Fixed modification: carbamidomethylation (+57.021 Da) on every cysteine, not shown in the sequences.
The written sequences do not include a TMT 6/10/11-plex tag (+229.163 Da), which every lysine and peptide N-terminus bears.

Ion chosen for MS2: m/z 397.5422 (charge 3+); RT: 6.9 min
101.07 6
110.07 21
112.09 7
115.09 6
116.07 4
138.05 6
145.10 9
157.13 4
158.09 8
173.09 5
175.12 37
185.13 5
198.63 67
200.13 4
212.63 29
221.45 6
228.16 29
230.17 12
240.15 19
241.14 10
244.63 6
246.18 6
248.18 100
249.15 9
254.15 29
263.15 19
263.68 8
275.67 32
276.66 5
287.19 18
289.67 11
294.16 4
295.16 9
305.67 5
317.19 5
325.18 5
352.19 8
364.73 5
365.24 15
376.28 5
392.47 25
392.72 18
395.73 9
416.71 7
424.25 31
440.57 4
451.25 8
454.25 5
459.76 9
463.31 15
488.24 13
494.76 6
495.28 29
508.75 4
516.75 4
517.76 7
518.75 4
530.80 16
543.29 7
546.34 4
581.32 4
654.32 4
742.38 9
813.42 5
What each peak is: 175.12 (y1 +R), 488.24 (y4 +PSE), 244.63 (y4(2+)), 416.71 (y7(2+) +MGR), 352.19 (b4(2+)), 508.75 (b7(2+) +PSE), 158.09 (y1-NH3), 112.09 (R-NH3 immonium), 230.17 (whole tag)
Suggested sequence: EMGRPSER (0.85)
Mods: only the fixed ones; Chemical formula: C45[13C]4H84N15[15N]O16S; Theoretical neutral mass: 1189.6076 Da; Error: -2.4 ppm; Explained intensity: 12%; Bond coverage: 3 of 7; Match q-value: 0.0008; Protein's organism: Oceanidesulfovibrio marinus; Observed mass: 1189.605 Da; Residues whose order the peaks leave open: M2-R4, P5-E7

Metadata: Source species: Oceanidesulfovibrio marinus. Sample conditions: run type: fraction series; strain: CS1; material: cells. Protein cleavage by trypsin. These are HCD spectra acquired on Q Exactive Plus.